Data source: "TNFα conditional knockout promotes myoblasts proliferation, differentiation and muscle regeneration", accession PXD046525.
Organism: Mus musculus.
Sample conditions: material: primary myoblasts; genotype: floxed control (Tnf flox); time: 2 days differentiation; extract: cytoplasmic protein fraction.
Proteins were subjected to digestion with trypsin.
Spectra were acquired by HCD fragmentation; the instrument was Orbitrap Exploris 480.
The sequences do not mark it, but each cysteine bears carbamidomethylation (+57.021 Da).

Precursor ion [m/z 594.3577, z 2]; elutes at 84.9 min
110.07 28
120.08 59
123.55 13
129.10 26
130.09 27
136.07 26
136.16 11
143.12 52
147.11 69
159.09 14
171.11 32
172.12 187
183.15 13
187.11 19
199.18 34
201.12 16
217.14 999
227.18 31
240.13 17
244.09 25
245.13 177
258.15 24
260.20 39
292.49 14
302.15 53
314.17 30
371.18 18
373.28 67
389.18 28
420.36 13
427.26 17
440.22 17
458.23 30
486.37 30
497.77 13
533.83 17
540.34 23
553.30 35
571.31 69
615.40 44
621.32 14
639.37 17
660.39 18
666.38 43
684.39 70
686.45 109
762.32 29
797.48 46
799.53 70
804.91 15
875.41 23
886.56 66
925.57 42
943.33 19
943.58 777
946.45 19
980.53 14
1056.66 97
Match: MIGSLAEILLK
Reliability: 99%
Chemical formula: C54H98N12O15S
Precursor mass error: +1.1 ppm
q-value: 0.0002
Protein's organism: Mus musculus
Neutral mass: 1186.701 Da
Termini: one end was not made by the enzyme
Residues the ladder does not order: none
Peaks accounted for:
110.07 28 ?
120.08 59 ?
123.55 13 ?
129.10 26 y(1)-H2O
130.09 27 y(1)-NH3
136.07 26 ?
136.16 11 ?
143.12 52 internal-IG-CO
147.11 69 y(1)
159.09 14 ?
171.11 32 internal-IG
172.12 187 ?
183.15 13 ?
187.11 19 ?
199.18 34 internal-IL-CO
201.12 16 internal-SL
217.14 999 a(2)
227.18 31 internal-IL
240.13 17 internal-IGS-H2O
244.09 25 ?
245.13 177 b(2)
258.15 24 internal-IGS
260.20 39 y(2)
292.49 14 ?
302.15 53 b(3)
314.17 30 internal-LAE
371.18 18 b(4)-H2O
373.28 67 y(3)
389.18 28 b(4)
420.36 13 ?
427.26 17 internal-LAEI
440.22 17 ?
458.23 30 ?
486.37 30 y(4)
497.77 13 ?
533.83 17 ?
540.34 23 ?
553.30 35 ?
571.31 69 ?
615.40 44 y(5)
621.32 14 ?
639.37 17 ?
660.39 18 ?
666.38 43 ?
684.39 70 ?
686.45 109 y(6)
762.32 29 ?
797.48 46 ?
799.53 70 y(7)
804.91 15 ?
875.41 23 ?
886.56 66 y(8)
925.57 42 y(9)-H2O
943.33 19 ?
943.58 777 y(9)
946.45 19 ?
980.53 14 ?
1056.66 97 y(10)